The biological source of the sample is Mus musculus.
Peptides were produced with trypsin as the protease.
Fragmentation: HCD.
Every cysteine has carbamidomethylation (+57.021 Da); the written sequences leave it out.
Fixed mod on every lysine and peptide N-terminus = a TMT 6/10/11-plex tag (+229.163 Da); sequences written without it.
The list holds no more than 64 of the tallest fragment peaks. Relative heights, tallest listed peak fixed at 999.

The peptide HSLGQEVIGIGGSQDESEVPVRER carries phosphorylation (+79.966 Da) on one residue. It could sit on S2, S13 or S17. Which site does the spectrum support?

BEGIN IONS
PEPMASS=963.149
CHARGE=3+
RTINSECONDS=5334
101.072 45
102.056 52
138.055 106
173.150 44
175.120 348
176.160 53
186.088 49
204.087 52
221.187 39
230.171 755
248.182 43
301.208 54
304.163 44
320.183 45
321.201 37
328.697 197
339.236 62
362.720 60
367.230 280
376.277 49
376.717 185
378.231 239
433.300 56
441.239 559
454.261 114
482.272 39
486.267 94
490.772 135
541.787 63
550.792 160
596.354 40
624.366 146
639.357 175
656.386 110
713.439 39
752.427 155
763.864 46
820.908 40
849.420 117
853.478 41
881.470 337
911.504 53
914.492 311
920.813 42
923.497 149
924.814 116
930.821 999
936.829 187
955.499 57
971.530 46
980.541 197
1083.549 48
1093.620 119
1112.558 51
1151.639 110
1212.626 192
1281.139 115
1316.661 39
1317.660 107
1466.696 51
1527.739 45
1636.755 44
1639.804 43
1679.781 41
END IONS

The evidence from y8^2 at 486.267, y9^2 at 550.792 and y8 at 971.530 fits S13 and not S17. With the modification on S13 there is a fit to b6^2 at 441.239, b6 at 881.470 and b7 at 980.541; with it on S2 there is not. The peptide is HSLGQEVIGIGGS(ph)QDESEVPVRER; the site is S13.

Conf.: fairly high, 95%
Annotated peaks: {"cleaved tag": 230.171, "b6^2": 441.239, "y1": 175.120, "b6": 881.470, "b1": 367.230, "y6^2": 378.231, "y5^2": 328.697, "b7": 980.541, "b5^2": 376.717, "y5-NH3": 639.357, "y9^2": 550.792, "b5": 752.427, "b4": 624.366, "b7^2": 490.772, "b8": 1093.620, "b2": 454.261, "y5": 656.386, "y8^2": 486.267, "y9-H2O^2": 541.787, "a1": 339.236, "immonium E": 102.056, "internal GQ": 186.088, "y9-NH3": 1083.549, "y14-H3PO4^2": 763.864, "y8": 971.530, "immonium Q": 101.072, "y5-NH3^2": 320.183, "b13-NH3": 1527.739, "y2": 304.163, "y15-H3PO4": 1639.804, "a6": 853.478, "internal PVRE": 482.272}